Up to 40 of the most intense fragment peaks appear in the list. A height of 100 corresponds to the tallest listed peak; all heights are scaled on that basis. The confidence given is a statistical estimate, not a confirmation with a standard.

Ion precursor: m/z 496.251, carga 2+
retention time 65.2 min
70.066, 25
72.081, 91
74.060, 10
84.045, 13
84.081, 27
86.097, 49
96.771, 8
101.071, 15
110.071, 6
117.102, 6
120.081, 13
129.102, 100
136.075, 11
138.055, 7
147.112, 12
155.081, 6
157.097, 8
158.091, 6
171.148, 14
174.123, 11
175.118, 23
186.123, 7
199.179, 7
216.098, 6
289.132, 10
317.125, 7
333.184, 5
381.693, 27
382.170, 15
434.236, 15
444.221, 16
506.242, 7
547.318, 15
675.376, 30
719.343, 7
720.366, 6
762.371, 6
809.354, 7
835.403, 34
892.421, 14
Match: (+57.02)-VC(+57.02)QLTGTR (fairly confident)
Modified residues: carbamidomethylation on the N-terminus and carbamidomethylation on C2; Monoisotopic mass: 990.4917 Da; Explained intensity: 62%; Bonds covered: 6 of 7; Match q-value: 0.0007; Observed mass: 990.487 Da
Peaks accounted for:
129.102 → a1
72.081 → imm. V
86.097 → imm. L/I
835.403 → y7
675.376 → y6
175.118 → y1
434.236 → y4
101.071 → imm. Q
547.318 → y5
84.045 → imm. Q-NH3
74.060 → imm. T
289.132 → a2
157.097 → b1
317.125 → b2
158.091 → y1-NH3
333.184 → y3

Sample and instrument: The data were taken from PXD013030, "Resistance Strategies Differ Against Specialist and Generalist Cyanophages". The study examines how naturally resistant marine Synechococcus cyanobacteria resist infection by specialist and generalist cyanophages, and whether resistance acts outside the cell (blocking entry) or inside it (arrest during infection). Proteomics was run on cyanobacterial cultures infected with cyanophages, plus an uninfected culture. Recorded for this sample: organism: Synechococcus; treatment: cyanophage infection. The protease used was trypsin. Instrument = Q Exactive; fragmentation = HCD.